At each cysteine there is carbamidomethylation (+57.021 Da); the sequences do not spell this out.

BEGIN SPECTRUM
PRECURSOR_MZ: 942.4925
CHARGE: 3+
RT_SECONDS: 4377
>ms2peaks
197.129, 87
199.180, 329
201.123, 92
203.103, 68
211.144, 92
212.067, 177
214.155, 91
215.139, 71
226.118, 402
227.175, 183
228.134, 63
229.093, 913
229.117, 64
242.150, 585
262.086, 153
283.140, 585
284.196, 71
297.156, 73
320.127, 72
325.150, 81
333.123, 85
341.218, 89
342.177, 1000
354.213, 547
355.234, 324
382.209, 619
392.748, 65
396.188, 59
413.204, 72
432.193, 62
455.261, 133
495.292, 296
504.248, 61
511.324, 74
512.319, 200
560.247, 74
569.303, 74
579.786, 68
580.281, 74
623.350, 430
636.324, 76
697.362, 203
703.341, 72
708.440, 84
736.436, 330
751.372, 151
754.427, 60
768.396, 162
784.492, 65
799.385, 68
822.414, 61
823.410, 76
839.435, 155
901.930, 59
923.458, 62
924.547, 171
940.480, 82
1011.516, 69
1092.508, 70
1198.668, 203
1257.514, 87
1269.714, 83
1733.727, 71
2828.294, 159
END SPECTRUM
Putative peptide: NNILNQAATAM[Oxidation]LAQANM[Oxidation]VPQGVLQLLG - 0.90
Chemical formula: C120H205N35O39S2; Theoretical neutral mass: 2824.4575 Da; Precursor mass error: -0.7 ppm; Share of listed intensity explained: 54%; Backbone bonds with an ion: 10 of 26; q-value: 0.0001; Taxon: Acetivibrio thermocellus; Order taken from the database: M11-V18, P19-G27
Matched peaks: 212.067 b2-NH3; 229.093 b2; 283.140 int PQG; 284.196 y3-H2O; 320.127 int TAM[Oxidation]; 325.150 b3-NH3; 333.123 int ANM[Oxidation]; 341.218 int NIL; 342.177 b3; 355.234 int LQL; 382.209 int VPQG; 432.193 int ANM[Oxidation]V; 455.261 b4; 495.292 int PQGVL; 569.303 b5; 623.350 int PQGVLQ; 697.362 b6; 751.372 b7-NH3; 768.396 b7; 822.414 b8-NH3; 839.435 b8; 923.458 b9-NH3; 924.547 y9; 940.480 b9; 1011.516 b10

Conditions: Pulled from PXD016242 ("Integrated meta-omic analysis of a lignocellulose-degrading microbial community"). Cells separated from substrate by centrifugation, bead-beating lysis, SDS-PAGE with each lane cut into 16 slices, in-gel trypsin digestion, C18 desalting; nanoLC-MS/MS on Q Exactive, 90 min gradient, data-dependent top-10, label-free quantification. Digest: trypsin. Acquisition details: instrument Q Exactive, fragmentation HCD.